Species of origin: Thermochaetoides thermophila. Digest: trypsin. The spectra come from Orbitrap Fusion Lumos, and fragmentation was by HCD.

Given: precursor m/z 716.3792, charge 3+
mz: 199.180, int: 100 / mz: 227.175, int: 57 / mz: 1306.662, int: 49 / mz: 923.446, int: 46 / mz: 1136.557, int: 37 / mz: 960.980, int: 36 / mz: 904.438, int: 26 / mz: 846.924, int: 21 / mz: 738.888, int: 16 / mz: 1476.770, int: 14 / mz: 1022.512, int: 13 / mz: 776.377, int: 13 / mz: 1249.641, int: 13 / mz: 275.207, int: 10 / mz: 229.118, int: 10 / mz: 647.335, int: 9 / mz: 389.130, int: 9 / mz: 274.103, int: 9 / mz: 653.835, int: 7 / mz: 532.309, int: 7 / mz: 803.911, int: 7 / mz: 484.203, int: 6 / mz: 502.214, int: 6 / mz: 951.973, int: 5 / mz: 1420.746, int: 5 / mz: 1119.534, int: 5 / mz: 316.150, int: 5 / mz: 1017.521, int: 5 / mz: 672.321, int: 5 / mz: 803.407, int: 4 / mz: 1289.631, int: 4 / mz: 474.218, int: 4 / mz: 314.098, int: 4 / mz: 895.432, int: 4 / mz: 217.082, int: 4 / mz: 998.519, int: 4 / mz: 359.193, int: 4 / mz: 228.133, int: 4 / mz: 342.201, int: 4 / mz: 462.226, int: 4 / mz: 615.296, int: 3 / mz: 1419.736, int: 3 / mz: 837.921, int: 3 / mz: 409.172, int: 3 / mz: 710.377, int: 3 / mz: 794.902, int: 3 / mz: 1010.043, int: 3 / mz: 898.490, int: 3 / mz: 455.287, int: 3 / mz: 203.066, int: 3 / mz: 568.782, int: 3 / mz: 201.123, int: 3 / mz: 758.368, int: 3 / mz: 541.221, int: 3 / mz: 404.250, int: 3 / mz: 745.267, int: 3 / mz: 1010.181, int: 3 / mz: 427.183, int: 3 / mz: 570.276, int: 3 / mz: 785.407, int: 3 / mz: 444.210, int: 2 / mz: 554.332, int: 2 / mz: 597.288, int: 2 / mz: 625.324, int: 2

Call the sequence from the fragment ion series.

Precursor (3+) at m/z 716.3792: neutral mass 2146.116 Da.

From the C-terminus, the y series, with water plus one proton (19.018) as its origin:
y2 275.207: +256.189 = tentatively K + K
y3 404.250: +129.043 = E
y4 532.309: +128.059 = Q
y5 647.335: +115.026 = D
y6 776.377: +129.042 = E
y7 923.446: +147.069 = F
y8 1022.512: +99.066 = V
y9 1136.557: +114.045 = N
y10 1249.641: +113.084 = L/I
y11 1306.662: +57.021 = G
y12 1419.736: +113.074 = L/I
y13 1476.770: +57.034 = G
Difference between MH+ and the last y ion: 670.35 = an unresolved gap

Starting from a proton (1.007), the b series reads from the N-terminus:
b2 227.175: +226.168 = tentatively L/I + L/I
b4 455.287: +228.112 = a mass that would fit D + L/I, or E + V, or M + P
b 898.490: +443.203 = an unresolved gap

Joining the ladders at b 455.287 and y 1476.770: 216.07 = a mass that would fit D + T, or E + S

Partial sequence: [gap 226.168][gap 228.112][gap 216.07]GLGLNVFEDQE[gap 256.189]. Leu and Ile weigh the same, so both are written L.

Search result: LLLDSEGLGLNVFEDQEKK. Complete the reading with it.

LL weighs 226.168, for the gap of 226.168.
LD weighs 228.111, for the gap of 228.112.
SE weighs 216.075, for the gap of 216.07.
KK weighs 256.190, for the gap of 256.189.
The peptide's calculated mass is 2146.116 Da.

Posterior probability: 99%
Marked peaks: 199.180 -> a2, 227.175 -> b2, 1306.662 -> y11, 923.446 -> y7, 1136.557 -> y9, 960.980 -> y17++, 904.438 -> y16++, 846.924 -> y15++, 738.888 -> y13++, 1476.770 -> y13, 1022.512 -> y8, 776.377 -> y6, 1249.641 -> y10, 275.207 -> y2, 229.118 -> LD internal, 647.335 -> y5, 389.130 -> DSEG internal, 274.103 -> SEG internal, 653.835 -> y11++, 532.309 -> y4, 803.911 -> y14++ M+1, 951.973 -> y17-H2O++, 1420.746 -> y12 M+1, 1119.534 -> y9-NH3, 316.150 -> LDS internal, 1017.521 -> y18++, 803.407 -> y14++, 1289.631 -> y11-NH3, 895.432 -> y16-H2O++, 217.082 -> SE internal, 228.133 -> LN internal, 342.201 -> LLD internal, 462.226 -> y7++, 1419.736 -> y12, 837.921 -> y15-H2O++, 710.377 -> y12++, 794.902 -> y14-NH3++, 898.490 -> b9, 455.287 -> b4, 203.066 -> DS internal, 568.782 -> y9++, 201.123 -> LD-CO internal, 758.368 -> y6-H2O, 404.250 -> y3, 625.324 -> y10++